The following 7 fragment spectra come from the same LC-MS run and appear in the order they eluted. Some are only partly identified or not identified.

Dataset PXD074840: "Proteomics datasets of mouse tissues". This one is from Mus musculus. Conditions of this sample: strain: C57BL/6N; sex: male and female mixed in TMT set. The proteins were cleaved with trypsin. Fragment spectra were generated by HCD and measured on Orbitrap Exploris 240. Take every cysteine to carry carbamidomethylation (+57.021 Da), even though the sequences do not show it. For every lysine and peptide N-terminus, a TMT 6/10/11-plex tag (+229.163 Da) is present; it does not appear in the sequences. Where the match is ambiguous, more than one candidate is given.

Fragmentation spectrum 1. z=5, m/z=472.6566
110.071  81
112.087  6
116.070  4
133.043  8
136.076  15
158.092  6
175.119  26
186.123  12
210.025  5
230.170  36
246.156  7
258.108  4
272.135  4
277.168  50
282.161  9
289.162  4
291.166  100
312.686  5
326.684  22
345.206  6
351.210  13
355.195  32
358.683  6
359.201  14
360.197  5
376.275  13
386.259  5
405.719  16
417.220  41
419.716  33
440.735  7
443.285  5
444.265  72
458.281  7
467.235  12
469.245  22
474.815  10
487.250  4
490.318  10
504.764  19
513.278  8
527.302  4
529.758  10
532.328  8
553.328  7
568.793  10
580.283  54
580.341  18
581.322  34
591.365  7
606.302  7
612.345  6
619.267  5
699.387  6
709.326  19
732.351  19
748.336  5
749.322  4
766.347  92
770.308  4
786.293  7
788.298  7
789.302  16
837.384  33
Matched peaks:
110.071,imm. H
133.043,imm. C(cam)
136.076,imm. Y
230.170,whole tag
359.201,b5(2+)
376.275,y1
440.735,b6(2+)
443.285,b3
469.245,b7(2+)
474.815,y4(2+)
490.318,y2
504.764,b8(2+)
532.328,y5(2+)
568.793,b9(2+)
580.341,b4
591.365,y3
612.345,y6(2+)
699.387,b5-H2O
Proposed sequence: AAAHHYGAQCDKTNK
Estimated confidence: 99%
Mods: only the fixed ones; Theoretical neutral mass: 2358.2471 Da; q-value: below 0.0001; Protein's organism: Mus musculus; Precursor neutral mass: 2358.247 Da
Looks chimeric with: VDHAGEYGANR/3 at m/z 473.24, with y1 175.119, y2 289.162, y3 360.197, y4 417.220, b2 444.265, y5 580.283, b3 581.322, y6 709.326, y7 766.347, y8 837.384

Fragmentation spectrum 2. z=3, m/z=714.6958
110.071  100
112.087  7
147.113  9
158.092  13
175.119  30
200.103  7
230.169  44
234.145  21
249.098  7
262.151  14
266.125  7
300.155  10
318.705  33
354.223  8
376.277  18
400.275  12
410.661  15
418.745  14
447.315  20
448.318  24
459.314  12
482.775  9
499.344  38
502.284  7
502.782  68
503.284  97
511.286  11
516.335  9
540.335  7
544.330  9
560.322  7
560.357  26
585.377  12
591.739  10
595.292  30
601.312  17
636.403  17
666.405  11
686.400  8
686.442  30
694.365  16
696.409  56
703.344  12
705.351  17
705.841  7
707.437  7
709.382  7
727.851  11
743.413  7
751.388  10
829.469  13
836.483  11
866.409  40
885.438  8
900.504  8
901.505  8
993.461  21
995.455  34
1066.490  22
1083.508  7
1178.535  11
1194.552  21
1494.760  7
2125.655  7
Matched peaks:
110.071,imm. H
112.087,imm. R-NH3
158.092,y1-NH3
175.119,y1
230.169,whole tag
318.705,b4(2+)
354.223,b5(2+)
400.275,b2
418.745,b6(2+)
482.775,b7(2+)
499.344,b3
502.284,b8-H2O(2+)
511.286,b8(2+)
636.403,b4
705.351,y7
707.437,b5
836.483,b6
993.461,y11
1178.535,y13
Proposed sequence: GLVHAEQGQGSGSPTGSSTR
Estimated confidence: 99%
Mods: only the fixed ones; Theoretical neutral mass: 2141.0664 Da; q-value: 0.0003; Protein's organism: Mus musculus; Precursor neutral mass: 2141.066 Da

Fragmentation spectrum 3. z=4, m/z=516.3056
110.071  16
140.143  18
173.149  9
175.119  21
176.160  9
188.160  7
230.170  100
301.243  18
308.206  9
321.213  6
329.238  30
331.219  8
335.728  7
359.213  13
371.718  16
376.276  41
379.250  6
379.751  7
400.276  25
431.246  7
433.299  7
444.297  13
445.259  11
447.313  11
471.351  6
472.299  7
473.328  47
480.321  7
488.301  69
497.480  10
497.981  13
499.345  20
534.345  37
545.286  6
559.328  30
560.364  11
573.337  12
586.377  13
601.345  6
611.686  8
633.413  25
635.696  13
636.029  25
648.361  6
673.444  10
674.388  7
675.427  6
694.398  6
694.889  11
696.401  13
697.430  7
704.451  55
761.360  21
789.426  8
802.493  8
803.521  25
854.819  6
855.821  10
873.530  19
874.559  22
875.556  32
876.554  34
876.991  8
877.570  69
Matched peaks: -
Proposed sequence: no reliable match
Precursor neutral mass: 2061.193 Da

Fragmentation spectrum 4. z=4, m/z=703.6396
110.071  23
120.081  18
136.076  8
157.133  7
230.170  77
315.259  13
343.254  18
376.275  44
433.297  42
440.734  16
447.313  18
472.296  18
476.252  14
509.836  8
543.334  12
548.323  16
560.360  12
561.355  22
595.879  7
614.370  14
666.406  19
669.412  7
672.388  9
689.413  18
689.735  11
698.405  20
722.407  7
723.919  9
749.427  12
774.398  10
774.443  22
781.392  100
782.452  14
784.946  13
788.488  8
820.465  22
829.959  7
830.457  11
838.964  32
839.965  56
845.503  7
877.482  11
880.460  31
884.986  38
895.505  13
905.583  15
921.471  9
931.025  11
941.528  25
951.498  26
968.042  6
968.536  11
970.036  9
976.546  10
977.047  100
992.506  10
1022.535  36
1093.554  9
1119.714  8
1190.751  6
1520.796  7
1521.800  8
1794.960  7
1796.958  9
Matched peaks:
120.081,imm. F
230.170,whole tag
376.275,y1
447.313,y2
561.355,y3
666.406,y8(2+)
672.388,y4-NH3
689.413,y4
723.919,y9(2+)
774.443,y10(2+)
781.392,b5
788.488,y5
829.959,y11-H2O(2+)
830.457,y11-NH3(2+)
838.964,y11(2+)
845.503,y6
880.460,b6
895.505,y12(2+)
931.025,y13(2+)
951.498,b7
1022.535,b8
Proposed sequence: FTTSDVAAIETDKEGVQNAK
Estimated confidence: 99%
Mods: only the fixed ones; Theoretical neutral mass: 2810.5270 Da; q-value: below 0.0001; Protein's organism: Mus musculus; Precursor neutral mass: 2810.529 Da
Looks chimeric with: IEAACFATIKDGK/3 at m/z 704.41, with y2 433.297, b2 472.296, b3 543.334, y3 548.323, b4 614.370, b5 774.398, y4 905.583, b6 921.471, b7 992.506, b8 1093.554, y6 1119.714, y7 1190.751

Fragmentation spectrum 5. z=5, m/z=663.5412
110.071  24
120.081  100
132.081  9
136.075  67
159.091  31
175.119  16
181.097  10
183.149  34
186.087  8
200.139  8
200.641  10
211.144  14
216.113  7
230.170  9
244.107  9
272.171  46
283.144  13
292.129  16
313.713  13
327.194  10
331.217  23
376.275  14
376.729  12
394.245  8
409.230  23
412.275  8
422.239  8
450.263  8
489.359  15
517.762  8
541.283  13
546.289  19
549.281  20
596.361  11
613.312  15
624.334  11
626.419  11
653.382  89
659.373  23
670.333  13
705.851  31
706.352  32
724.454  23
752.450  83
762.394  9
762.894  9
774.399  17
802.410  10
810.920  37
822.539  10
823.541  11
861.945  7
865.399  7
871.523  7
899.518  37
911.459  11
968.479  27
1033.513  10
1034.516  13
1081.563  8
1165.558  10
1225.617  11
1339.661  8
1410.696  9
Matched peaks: -
Proposed sequence: none found
Precursor neutral mass: 3312.670 Da

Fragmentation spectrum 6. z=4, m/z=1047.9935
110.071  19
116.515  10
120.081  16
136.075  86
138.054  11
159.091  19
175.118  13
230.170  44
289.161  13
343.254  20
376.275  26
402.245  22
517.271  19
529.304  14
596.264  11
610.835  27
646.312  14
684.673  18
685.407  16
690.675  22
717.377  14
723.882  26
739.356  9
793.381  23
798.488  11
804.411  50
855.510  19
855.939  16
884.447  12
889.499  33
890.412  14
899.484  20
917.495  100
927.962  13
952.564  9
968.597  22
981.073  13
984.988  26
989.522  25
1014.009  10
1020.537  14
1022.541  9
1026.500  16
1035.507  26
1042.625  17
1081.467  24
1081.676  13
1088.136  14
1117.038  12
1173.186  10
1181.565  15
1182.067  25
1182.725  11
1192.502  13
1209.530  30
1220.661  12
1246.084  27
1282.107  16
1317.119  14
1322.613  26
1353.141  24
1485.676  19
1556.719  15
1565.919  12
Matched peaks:
120.081,imm. F
136.075,imm. Y
175.118,y1
230.170,whole tag
289.161,y2
402.245,y3
517.271,y4
529.304,b7(2+)
596.264,y9-H2O(2+)
610.835,b8(2+)
646.312,y5
723.882,b10(2+)
793.381,y6
855.939,b12(2+)
884.447,b13(2+)
927.962,b14(2+)
984.988,b15(2+)
1026.500,b16-H2O(2+)
1035.507,b16(2+)
1081.467,y8
1117.038,b17(2+)
1181.565,b18(2+)
1182.067,b18(2+) M+1
1192.502,y9-NH3
1209.530,y9
1220.661,b8
1246.084,b19(2+)
1317.119,b21(2+)
1322.613,y10
1485.676,y11
1556.719,y12
Proposed sequence: RSPLTICYPEYTGSNTYEEAAAYIQCQFEDLNR
Estimated confidence: 99%
Mods: only the fixed ones; Theoretical neutral mass: 4187.9408 Da; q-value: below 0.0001; Protein's organism: Mus musculus; Precursor neutral mass: 4187.945 Da

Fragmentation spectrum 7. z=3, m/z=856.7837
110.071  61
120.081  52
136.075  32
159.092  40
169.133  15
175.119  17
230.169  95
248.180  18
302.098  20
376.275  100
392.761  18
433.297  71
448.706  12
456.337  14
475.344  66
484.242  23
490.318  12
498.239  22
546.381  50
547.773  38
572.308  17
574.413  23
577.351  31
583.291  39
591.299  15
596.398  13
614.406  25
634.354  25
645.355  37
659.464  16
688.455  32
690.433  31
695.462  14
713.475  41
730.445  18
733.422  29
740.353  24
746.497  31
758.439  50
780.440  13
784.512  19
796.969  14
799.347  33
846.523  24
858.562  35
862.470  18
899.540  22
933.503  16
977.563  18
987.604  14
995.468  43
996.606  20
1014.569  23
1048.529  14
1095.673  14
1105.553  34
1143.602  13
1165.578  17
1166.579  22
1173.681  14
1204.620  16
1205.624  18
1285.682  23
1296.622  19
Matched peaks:
120.081,imm. F
159.092,imm. W
230.169,whole tag
376.275,y1
490.318,y2
577.351,y3
634.354,b3
690.433,y4
733.422,b4
846.523,y6
862.470,b5
933.503,b6
977.563,y7
1048.529,b7
1105.553,b8
1204.620,b9
1205.624,b9 M+1
Proposed sequence: FAWVEADGVNCIMGVLSNK
Estimated confidence: 99%
Mods: only the fixed ones; Theoretical neutral mass: 2567.3282 Da; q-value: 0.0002; Protein's organism: Mus musculus; Precursor neutral mass: 2567.329 Da